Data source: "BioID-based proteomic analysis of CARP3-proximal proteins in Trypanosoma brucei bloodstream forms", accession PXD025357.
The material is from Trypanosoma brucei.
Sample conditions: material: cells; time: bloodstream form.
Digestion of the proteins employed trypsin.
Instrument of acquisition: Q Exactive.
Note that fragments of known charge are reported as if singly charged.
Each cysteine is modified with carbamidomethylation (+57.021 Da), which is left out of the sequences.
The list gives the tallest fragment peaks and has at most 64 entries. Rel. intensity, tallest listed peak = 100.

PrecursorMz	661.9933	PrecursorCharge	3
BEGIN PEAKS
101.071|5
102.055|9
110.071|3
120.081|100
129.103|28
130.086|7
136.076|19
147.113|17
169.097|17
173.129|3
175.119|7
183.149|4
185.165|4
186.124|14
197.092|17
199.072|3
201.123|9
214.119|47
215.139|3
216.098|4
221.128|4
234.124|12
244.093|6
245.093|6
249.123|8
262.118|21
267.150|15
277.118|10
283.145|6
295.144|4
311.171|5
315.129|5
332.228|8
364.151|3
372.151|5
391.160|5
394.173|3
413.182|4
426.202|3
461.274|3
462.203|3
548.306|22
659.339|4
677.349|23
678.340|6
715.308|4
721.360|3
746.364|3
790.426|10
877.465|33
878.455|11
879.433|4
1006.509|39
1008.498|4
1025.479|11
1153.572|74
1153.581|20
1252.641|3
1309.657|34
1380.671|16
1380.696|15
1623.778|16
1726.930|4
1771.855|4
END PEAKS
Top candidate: VNFNEAGVFESIESEGKK
ID confidence: confident
Modifications: none; Molecular formula: C87H134N22O31; Monoisotopic mass: 1982.9585 Da; Mass error: -0.2 ppm; Cleavages seen: 14 of 17; Protein match: Rab GDP dissociation inhibitor (Tb03.48K5.180, Q582R7); Protein positions: 257-274; Taxon: Trypanosoma brucei; Precursor neutral mass: 1982.958 Da; Residues the ladder does not order: V1-N2, N4-E5, G16-K17
Explained peaks: imm(E) at 102.055; imm(F) at 120.081; y1-H2O+ at 129.103; y1-NH3+ at 130.086; y1+ at 147.113; internal-SI-CO at 173.129; a2+ at 186.124; b2-NH3+ at 197.092; internal-SI at 201.123; b2+ at 214.119; internal-NE-CO at 216.098; internal-NF-CO at 234.124; internal-NE at 244.093; internal-FE-CO at 249.123; internal-NF at 262.118; internal-FE at 277.118; internal-NEA at 315.129; y3+ at 332.228; internal-FES at 364.151; internal-NEAG at 372.151; internal-FNE at 391.160; y4+ at 461.274; y5+ at 548.306; y6-H2O+ at 659.339; y6+ at 677.349; b7-NH3+ at 715.308; y14-H2O++ at 746.364; y7+ at 790.426; y8+ at 877.465; y9+ at 1006.509; y10+ at 1153.572; y11+ at 1252.641; y12+ at 1309.657; y13+ at 1380.696; y15+ at 1623.778